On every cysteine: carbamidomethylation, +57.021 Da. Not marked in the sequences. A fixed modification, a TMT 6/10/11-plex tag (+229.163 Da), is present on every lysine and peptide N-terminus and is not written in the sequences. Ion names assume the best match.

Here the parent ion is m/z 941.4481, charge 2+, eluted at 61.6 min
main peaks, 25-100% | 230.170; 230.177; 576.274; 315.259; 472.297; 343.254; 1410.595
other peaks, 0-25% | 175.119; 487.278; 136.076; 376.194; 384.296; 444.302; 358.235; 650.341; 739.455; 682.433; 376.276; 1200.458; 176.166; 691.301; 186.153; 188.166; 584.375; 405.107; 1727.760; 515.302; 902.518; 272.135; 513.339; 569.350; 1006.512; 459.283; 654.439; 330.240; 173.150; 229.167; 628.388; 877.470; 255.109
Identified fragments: 175.119 = y1 +R | 376.194 = y3 +SN | 576.274 = y5 +AE | 691.301 = y6 +D | 1200.458 = y10 | 1410.595 = y12 +PL | 343.254 = b1 +I | 472.297 = b2 +E | 569.350 = b3 +P | 682.433 = b4 +L | 739.455 = b5 +G | 902.518 = b6 +Y | 272.135 = y2-NH3 | 315.259 = a1 | 444.302 = a2 | 654.439 = a4 | 405.107 = internal CED | 136.076 = imm(Y) | 230.170 = tag ion
Proposed peptide: IEPLGYCEDAESNR
Reliability: 99%
Mods: only the fixed ones; Formula: C76[13C]4H125N20[15N]O29S; Calculated monoisotopic mass: 1880.8777 Da; Intensity explained: 65%; Residues the ladder does not order: C7-E8, A10-E11, S12-N13

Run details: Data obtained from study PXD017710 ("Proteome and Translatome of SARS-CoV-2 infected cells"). Sample species: Homo sapiens. Experimental condition: run type: fraction series; material: cells; fraction: 1. Digestion of the proteins employed trypsin. Data were collected with HCD fragmentation on Q Exactive HF.